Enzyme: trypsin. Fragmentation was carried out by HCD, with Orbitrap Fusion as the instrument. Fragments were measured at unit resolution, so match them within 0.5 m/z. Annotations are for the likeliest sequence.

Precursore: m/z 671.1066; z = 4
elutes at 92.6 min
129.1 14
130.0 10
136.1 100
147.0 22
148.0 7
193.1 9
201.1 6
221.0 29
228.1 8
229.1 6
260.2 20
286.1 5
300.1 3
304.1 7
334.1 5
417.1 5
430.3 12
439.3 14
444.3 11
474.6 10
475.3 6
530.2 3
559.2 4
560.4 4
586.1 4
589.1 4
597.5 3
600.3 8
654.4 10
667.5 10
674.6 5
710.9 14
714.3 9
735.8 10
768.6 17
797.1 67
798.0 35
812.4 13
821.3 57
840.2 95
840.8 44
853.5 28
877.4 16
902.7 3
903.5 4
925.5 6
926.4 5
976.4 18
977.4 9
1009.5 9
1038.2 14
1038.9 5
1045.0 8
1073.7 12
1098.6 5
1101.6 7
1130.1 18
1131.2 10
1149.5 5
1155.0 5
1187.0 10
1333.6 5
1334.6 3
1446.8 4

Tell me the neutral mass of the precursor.
Result 2680.397 Da; calc: (m/z − 1.00728) × 4.

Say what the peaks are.
147.0 (y1 +K), 260.2 (y2 +I), 444.3 (y4 +AI), 559.2 (y5 +D), 710.9 (y12²⁺), 474.6 (y12³⁺), 853.5 (y15²⁺ +LGD), 903.5 (y16²⁺ +V), 735.8 (y19³⁺ +RQD), 821.3 (y22³⁺ +ASV), 840.2 (y23³⁺ +G), 221.0 (b2 +YG), 877.4 (b8), 439.3 (b8²⁺), 976.4 (b9 +V), 1155.0 (b21²⁺), 129.1 (y1-H2O), 430.3 (b8-H2O²⁺), 193.1 (a2), 654.4 (y6-H2O or y11²⁺), 768.6 (y13²⁺ or y20³⁺), 797.1 (y14²⁺ or b15²⁺), 136.1 (imm Y), 977.4 (b9 13C)

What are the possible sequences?
YGASVRQDVLGDLMSRNFIDAIIK
Reliability: 99%

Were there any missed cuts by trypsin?
Missed sites: 2, after R6 and R16.